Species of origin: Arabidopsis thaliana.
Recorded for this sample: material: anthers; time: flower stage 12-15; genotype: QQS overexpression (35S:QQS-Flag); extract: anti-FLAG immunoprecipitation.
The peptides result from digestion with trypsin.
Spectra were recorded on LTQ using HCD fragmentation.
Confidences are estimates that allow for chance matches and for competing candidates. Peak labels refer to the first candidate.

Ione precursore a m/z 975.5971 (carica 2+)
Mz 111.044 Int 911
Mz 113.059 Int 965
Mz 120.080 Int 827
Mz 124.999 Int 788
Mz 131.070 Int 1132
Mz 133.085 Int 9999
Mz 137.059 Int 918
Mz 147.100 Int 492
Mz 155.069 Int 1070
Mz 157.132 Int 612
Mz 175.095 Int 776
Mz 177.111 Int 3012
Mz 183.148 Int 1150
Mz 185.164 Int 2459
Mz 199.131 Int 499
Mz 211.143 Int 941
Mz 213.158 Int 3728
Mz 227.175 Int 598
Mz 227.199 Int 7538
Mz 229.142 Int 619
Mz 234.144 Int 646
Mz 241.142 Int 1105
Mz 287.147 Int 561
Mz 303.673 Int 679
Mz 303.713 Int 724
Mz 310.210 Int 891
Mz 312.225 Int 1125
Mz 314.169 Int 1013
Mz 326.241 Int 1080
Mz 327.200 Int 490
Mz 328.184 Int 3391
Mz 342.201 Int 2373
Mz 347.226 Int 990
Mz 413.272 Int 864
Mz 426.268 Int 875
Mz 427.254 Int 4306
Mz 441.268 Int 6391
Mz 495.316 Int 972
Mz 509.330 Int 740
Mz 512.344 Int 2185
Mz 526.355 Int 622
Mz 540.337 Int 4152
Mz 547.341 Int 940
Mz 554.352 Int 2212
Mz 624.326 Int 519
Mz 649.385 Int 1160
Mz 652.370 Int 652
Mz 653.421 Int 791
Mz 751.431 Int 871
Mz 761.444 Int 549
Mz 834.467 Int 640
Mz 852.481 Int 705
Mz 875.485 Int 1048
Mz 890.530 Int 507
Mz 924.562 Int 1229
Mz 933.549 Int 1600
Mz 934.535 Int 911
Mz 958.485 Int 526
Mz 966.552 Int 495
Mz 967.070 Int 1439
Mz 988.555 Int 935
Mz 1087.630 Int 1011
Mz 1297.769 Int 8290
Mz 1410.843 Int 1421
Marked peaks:
y2 +SK: 234.144
y3 +L: 347.226
y5 +TV: 547.341
y7 +DV: 761.444
y8 +N: 875.485
y9 +L: 988.555
y10 +V: 1087.630
y12 +PI: 1297.769
y12(2+): 649.385
y13 +L: 1410.843
b2 +VL: 213.158
b3 +L: 326.241
b4 +D: 441.268
b5 +V: 540.337
b6 +L: 653.421
a2: 185.164
a4: 413.272
a5: 512.344
precursor-17(2+): 967.070
internal-VLP: 310.210
internal-VLN: 327.200
internal-LDV: 328.184
internal-LLD: 342.201
Peptide call: VLLDVLPIVLNDVTVLSK
Posterior probability: 99%
Other contenders: none found
Formula: C91H160N20O26; Monoisotopic mass: 1949.1813 Da; Order not fixed by the main ion series: V1-L2, P7-I8, D12-V13, T14-V15, S17-K18